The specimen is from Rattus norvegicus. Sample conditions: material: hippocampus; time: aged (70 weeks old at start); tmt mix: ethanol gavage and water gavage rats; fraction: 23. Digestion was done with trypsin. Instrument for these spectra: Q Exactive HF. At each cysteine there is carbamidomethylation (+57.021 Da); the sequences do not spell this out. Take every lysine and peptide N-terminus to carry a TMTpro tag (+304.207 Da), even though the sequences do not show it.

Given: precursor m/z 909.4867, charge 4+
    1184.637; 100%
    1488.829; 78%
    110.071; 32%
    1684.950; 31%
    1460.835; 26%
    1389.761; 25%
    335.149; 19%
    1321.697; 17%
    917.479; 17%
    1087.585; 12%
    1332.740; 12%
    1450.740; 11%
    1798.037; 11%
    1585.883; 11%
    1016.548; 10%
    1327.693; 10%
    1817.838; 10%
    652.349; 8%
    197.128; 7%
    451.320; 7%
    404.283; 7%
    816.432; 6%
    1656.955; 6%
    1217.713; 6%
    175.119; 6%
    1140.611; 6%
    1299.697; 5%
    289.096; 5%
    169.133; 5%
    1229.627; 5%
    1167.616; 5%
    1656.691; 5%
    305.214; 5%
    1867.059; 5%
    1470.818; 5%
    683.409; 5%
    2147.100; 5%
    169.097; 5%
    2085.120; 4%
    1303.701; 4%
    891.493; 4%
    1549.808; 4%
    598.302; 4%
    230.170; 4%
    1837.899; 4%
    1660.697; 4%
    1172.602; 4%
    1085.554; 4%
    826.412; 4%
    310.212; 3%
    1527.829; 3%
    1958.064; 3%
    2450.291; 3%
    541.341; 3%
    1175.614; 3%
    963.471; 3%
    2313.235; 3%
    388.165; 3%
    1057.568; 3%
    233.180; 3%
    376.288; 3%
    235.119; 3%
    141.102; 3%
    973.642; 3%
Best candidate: VHKEDDGVPVICQVEHPAVTGNLQTQR - high, 99%
Chemical formula: C144[13C]14H258N42[15N]4O49S
Monoisotopic mass: 3633.9183 Da
Explained intensity: 80%
Protein match: Cell adhesion molecule 1 (Cadm1, Q6AYP5)
Organism: Rattus norvegicus
Observed mass: 3633.918 Da
Annotated peaks:
* 1184.637 = y11
* 1488.829 = b8
* 110.071 = Imm-H
* 1684.950 = b10
* 1460.835 = a8
* 1389.761 = b7
* 1321.697 = y12
* 917.479 = y8
* 1087.585 = y10
* 1332.740 = b6
* 1450.740 = y13
* 1798.037 = b11
* 1585.883 = b9
* 1016.548 = y9
* 652.349 = y12-H2O^2+
* 197.128 = internal VP
* 404.283 = b1
* 816.432 = y7
* 1656.955 = a10
* 1217.713 = b5
* 175.119 = y1
* 289.096 = internal CQ
* 169.133 = internal VP-CO
* 1167.616 = y11-NH3
* 305.214 = tag ion
* 1470.818 = b8-H2O
* 2147.100 = y19
* 169.097 = internal PA
* 1549.808 = y14
* 598.302 = internal PVICQ
* 1837.899 = y16
* 310.212 = internal PVI
* 1958.064 = b12
* 541.341 = b2
* 388.165 = internal CQV
* 376.288 = a1
* 235.119 = internal HP
* 141.102 = internal PA-CO
* 973.642 = b3